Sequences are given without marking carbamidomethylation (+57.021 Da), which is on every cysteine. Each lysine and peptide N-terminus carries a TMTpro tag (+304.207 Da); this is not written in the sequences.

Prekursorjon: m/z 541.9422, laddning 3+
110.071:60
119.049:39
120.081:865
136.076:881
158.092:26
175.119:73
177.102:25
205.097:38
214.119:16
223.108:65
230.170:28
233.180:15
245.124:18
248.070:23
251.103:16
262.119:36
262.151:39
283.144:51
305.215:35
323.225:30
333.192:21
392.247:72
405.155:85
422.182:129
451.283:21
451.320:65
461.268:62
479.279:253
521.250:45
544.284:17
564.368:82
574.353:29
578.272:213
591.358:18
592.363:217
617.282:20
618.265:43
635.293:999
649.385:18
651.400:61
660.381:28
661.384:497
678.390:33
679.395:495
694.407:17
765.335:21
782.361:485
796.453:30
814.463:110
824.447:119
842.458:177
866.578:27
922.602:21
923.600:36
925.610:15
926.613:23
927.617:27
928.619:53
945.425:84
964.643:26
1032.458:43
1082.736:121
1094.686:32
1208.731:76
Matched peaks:
120.08: imm(F)
136.08: imm(Y)
158.09: y1-NH3
175.12: y1
177.10: internal FG-CO
205.10: internal FG
214.12: internal GGV
223.11: internal SY-CO
245.12: y2-NH3
248.07: internal CS
251.10: internal SY
262.12: internal FGG
262.15: y2
305.22: cleaved tag
392.25: b1
405.16: y3-NH3
422.18: y3
451.28: a2
461.27: b2-H2O
479.28: b2
521.25: y4
564.37: a3
574.35: b3-H2O
578.27: y5
592.36: b3
617.28: y6-H2O
618.27: y6-NH3
635.29: y6
651.40: a4
661.38: b4-H2O
679.40: b4
765.34: y7-NH3
782.36: y7
814.46: a5
824.45: b5-H2O
842.46: b5
945.43: y8
1032.46: y9
Peptide matches: {"SSLSYFGGVCSR": "99%"}
Molecular formula: C64[13C]7H111N17[15N]2O22S | Error: +0.0 ppm | Matched intensity: 88% | Bond coverage: 11 of 11 | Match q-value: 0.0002 | Measured neutral mass: 1622.805 Da

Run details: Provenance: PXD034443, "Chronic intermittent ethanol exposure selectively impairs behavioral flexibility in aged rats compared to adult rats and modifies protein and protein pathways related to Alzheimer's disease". The sample was sourced from Rattus norvegicus. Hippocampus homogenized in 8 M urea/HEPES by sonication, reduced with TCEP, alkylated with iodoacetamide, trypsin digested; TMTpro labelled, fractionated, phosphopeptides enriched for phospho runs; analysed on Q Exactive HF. The sample: material: hippocampus; time: young adult (8 weeks old at start); tmt mix: ethanol gavage and water gavage rats; fraction: 11. The sample was digested using trypsin. The instrument used was Q Exactive HF.